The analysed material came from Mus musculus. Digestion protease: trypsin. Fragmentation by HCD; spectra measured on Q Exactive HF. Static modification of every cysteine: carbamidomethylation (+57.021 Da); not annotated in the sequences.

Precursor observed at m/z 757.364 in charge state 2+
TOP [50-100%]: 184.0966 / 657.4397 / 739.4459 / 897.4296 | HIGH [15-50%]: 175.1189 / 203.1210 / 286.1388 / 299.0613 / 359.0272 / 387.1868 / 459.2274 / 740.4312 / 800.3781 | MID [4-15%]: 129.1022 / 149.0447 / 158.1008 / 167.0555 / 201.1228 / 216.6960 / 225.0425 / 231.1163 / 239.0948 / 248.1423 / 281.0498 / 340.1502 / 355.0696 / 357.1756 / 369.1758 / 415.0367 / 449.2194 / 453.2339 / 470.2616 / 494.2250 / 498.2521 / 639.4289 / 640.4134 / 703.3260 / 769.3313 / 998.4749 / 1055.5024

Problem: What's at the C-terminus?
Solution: Lysine (K).

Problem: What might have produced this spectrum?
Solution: MVK[+100.0160]GTPPPSDQEK (99%)

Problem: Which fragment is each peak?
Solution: 703.3260 y6, 800.3781 y7, 897.4296 y8, 449.2194 y8²⁺, 998.4749 y9, 1055.5024 y10, 231.1163 b2, 459.2274 b3, 498.2521 b9²⁺, 129.1022 y1-H2O, 387.1868 y3-NH3, 203.1210 a2, 494.2250 internal-PPPSD